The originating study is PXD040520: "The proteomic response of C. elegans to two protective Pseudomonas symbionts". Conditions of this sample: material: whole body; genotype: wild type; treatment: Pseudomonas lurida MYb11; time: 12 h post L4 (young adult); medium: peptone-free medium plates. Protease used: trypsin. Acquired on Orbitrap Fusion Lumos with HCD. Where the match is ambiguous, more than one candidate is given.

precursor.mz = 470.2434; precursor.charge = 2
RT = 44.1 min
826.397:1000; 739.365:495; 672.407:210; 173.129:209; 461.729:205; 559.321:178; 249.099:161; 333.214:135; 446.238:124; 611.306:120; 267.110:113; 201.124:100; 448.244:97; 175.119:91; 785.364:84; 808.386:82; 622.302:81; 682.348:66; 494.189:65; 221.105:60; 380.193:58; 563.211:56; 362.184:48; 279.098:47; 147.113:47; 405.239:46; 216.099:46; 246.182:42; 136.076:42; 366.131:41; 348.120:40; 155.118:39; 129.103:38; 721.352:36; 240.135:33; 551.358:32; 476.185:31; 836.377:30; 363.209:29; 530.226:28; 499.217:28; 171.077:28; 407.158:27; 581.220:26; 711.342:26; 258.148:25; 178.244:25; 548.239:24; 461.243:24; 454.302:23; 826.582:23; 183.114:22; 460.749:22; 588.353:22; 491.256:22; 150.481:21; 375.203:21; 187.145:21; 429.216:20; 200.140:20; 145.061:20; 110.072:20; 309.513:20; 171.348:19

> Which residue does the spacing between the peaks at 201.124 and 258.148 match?
The separation is 57.024, consistent with glycine (G) at residue mass 57.021.

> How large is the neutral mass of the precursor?
The expression (m/z − 1.00728) × 2 evaluates to 938.472 Da.

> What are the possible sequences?
ISGAYDSVK [confident, 99%]

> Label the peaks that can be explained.
y1-H2O: 129.103
immonium Y: 136.076
SG internal: 145.061
y1: 147.113
a2: 173.129
b2-H2O: 183.114
b2: 201.124
SGA internal: 216.099
b3-H2O: 240.135
y2: 246.182
b3: 258.148
YD internal: 279.098
y3: 333.214
YDS-H2O internal: 348.120
YDS internal: 366.131
GAYD internal: 407.158
y4: 448.244
precursor-H2O²⁺: 461.243
precursor-NH3²⁺: 461.729
y5: 611.306
y6: 682.348
y7-H2O: 721.352
y7: 739.365
y8-H2O: 808.386
y8: 826.397

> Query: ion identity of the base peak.
The ion y8 accounts for m/z 826.397: the last 8 residues (SGAYDSVK), charge 1+.

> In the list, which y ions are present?
y1, y2, y3, y4, y5, y6, y7 and y8.

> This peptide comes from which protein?
Plant Late Embryo Abundant (LEA) related (lea-1, H2FLL1), residues 351 to 359.